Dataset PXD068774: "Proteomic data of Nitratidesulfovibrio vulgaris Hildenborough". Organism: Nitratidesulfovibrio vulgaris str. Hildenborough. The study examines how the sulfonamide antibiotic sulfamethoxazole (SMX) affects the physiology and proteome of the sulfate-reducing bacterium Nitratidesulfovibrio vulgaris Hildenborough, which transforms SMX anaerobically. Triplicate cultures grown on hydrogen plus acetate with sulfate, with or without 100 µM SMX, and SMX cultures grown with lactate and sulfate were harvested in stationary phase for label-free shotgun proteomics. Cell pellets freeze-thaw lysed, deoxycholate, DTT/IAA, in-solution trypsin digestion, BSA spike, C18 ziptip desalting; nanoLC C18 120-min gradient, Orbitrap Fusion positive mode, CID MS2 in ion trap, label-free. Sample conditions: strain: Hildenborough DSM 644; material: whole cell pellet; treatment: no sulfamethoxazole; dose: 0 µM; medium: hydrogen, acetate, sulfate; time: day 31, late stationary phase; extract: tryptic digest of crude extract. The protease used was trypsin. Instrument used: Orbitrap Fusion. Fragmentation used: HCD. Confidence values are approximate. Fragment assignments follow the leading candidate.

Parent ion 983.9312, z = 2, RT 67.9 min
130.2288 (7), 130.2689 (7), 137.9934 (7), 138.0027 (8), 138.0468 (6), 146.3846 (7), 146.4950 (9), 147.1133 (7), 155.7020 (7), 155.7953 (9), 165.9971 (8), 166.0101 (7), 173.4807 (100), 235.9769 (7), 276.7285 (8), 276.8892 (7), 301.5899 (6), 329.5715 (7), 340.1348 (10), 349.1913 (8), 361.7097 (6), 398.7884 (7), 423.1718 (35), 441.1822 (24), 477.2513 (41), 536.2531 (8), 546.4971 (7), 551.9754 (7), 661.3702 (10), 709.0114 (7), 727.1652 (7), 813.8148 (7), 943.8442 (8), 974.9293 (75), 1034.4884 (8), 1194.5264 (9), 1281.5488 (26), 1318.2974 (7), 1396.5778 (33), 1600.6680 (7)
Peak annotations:
mz,ion
974.9293,p-H2O++
477.2513,y5+
1396.5778,y13+
1281.5488,y12+
441.1822,b4-NH3+
340.1348,b3-NH3+
661.3702,y7+
1194.5264,y11+
1034.4884,y10+
349.1913,y3+
147.1133,y1+
1600.6680,b15-H2O+
Rank 1: QPMTLDSC[Carbamidomethyl]EEDAIGAAMK
Confidence in the match: 0.90
PTMs: carbamidomethylation on C8
Molecular formula: C79H131N21O31S3
Theoretical neutral mass: 1965.8482 Da
Precursor mass error: -0.2 ppm
Matched intensity: 44%
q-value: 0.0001